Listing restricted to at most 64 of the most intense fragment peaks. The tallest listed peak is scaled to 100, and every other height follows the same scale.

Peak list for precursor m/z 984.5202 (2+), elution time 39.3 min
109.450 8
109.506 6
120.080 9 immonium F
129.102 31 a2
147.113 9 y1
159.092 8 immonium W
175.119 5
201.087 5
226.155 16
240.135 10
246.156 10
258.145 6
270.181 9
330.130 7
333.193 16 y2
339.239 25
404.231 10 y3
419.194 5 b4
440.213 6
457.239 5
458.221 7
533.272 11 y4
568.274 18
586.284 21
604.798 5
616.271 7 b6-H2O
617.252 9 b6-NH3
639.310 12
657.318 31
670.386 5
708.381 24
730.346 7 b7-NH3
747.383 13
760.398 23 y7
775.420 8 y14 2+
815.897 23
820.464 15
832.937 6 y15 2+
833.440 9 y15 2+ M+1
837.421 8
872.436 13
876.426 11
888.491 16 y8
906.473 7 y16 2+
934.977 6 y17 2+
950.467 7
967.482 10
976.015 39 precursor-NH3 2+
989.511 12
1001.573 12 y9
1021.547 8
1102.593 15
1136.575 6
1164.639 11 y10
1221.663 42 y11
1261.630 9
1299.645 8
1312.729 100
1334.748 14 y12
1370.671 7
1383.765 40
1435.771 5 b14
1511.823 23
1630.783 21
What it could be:
  VGFDNTIGYLKGGIEAWK (0.99)
Modifications: none | Molecular formula: C92H138N22O26 | Matched intensity: 35% | Bond coverage: 14 of 17 | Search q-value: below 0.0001 | Protein: Beta-lactamase domain protein (Celly_2208, F0RFQ4) | Residues: 335-352 | Neutral mass: 1967.026 Da
Probably mixed in: EAEKQAPILLEAQEMLR [z=2] - 175.119: y1, 201.087: b2, 330.130: b3, 458.221: b4, 586.284: b5, 657.318: b6, 747.383: y6, 876.426: y7, 989.511: y8, 1102.593: y9, 1312.729: y11, 1383.765: y12, 1511.823: y13

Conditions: Organisms in this study: Cellulophaga lytica and Pseudosulfitobacter pseudonitzschiae. Cells harvested from RMAR agar plates, lysed in SDS/DTT buffer by sonication, digested using protein aggregation capture on microparticles; nano-LC (nLC1000) Orbitrap Exploris 480 data-dependent MS/MS, label-free quantification with MaxQuant. Experimental condition: material: cells from agar colonies; medium: RMAR agar (1.2% agar). The digestion used trypsin. Mass spectrometer Orbitrap Exploris 480, fragmentation HCD.